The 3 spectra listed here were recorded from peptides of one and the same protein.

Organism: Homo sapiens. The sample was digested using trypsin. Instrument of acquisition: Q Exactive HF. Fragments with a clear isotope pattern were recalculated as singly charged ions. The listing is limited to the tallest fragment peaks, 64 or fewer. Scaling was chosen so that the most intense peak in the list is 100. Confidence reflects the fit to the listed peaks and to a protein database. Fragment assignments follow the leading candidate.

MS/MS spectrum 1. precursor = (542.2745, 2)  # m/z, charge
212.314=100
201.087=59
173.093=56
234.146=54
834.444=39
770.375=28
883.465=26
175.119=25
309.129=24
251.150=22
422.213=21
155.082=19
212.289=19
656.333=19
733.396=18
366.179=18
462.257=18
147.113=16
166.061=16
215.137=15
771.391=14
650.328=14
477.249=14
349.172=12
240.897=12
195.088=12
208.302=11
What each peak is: {"147.113": "y_1", "234.146": "y_2", "349.172": "y_3", "462.257": "y_4", "656.333": "y_6", "770.375": "y_7", "883.465": "y_8", "201.087": "b_2", "173.093": "a_2", "195.088": "int GH", "251.150": "int HI", "309.129": "int NGH", "366.179": "int HID", "422.213": "int INGH"}
Peptide: AEINGHIDSK
Reliability: 0.99
Competing matches: n/a

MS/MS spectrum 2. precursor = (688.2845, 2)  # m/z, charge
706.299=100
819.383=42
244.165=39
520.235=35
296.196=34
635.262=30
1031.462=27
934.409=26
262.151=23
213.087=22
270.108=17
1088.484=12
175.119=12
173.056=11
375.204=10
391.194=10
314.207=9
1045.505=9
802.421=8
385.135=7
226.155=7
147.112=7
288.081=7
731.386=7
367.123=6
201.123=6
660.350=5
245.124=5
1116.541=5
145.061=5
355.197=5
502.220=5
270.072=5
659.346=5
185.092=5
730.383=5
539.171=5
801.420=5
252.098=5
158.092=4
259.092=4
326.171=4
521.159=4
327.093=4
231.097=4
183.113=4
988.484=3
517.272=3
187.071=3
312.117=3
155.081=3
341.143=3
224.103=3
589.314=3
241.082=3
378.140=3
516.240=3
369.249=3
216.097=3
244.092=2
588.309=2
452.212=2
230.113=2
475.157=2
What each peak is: {"175.119": "y_1", "262.151": "y_2", "391.194": "y_3", "520.235": "y_4", "635.262": "y_5", "706.299": "y_6", "819.383": "y_7", "934.409": "y_8", "1031.462": "y_9", "516.240": "y_9 2+", "1088.484": "y_10", "173.056": "b_2", "288.081": "b_3", "158.092": "y_1-NH3", "245.124": "y_2-NH3", "502.220": "y_4-H2O", "270.072": "b_3-H2O", "327.093": "b_4-H2O", "539.171": "b_6-H2O", "145.061": "a_2", "155.081": "int GP", "185.092": "int PD-CO", "187.071": "int AD", "213.087": "int PD", "231.097": "int EE-CO", "241.082": "int EE-H2O", "259.092": "int EE", "270.108": "int DGP", "326.171": "int PDI", "385.135": "int DDGP"}
Peptide: GDDGPDIADEESR
Reliability: 0.99
Competing matches: n/a

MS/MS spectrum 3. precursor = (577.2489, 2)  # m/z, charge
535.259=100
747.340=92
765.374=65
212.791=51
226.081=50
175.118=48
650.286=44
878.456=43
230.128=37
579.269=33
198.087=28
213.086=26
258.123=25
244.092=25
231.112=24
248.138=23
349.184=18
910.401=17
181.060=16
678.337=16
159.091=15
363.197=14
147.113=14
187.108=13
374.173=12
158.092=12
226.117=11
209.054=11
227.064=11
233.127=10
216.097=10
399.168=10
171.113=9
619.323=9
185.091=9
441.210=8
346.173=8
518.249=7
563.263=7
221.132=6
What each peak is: {"175.118": "y_1", "349.184": "y_3", "535.259": "y_4", "650.286": "y_5", "747.340": "y_6", "374.173": "y_6 2+", "910.401": "y_7", "244.092": "b_2", "158.092": "y_1-NH3", "226.081": "b_2-H2O", "227.064": "b_2-NH3", "216.097": "a_2", "185.091": "int PD-CO", "213.086": "int PD", "399.168": "int PDW", "159.091": "imm. W"}
Peptide: QDYPDWSSR
Reliability: 0.99
Competing matches: n/a

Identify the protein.
Histone-lysine N-methyltransferase 2D (KMT2D, O14686).